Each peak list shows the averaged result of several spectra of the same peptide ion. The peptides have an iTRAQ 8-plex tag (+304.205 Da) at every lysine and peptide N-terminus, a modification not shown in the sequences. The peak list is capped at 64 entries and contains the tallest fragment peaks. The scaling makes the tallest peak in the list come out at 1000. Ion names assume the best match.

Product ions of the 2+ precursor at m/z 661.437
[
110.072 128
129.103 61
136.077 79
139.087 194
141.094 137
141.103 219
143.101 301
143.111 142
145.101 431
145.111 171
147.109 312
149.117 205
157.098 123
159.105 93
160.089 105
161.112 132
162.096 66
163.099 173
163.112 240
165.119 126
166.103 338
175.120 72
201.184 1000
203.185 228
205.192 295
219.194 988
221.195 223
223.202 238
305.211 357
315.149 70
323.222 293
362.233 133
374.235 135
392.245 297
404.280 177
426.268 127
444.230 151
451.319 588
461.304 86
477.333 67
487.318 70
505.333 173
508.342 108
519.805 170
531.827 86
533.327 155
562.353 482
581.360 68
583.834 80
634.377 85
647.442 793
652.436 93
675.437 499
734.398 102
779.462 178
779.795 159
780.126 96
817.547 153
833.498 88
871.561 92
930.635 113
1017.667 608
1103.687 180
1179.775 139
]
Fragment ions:
451.32,y1+ +K
647.44,y3+ +PV
817.55,y5+ +GL
930.64,y6+ +L
392.25,b1+ +S
505.33,b2+ +L
562.35,b3+ +G
675.44,b4+ +L
871.56,b6+ +PV
487.32,b2-H2O+
477.33,a2+
652.44,p-H2O++
305.21,cleaved tag
Proposed peptide: SLGLPVK (very strong, 99%)
PTMs: only the fixed ones
Molecular formula: C47[13C]14H108N14[15N]2O15
Calculated mass: 1320.8590 Da
Matched intensity: 27%
Protein match: Threonine synthase (thrC, P00934)
Position in protein: 261-267
Species: Escherichia coli
Order not fixed by the main ion series: P5-V6

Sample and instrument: Source organism: Escherichia coli. MS/MS fragmentation: HCD.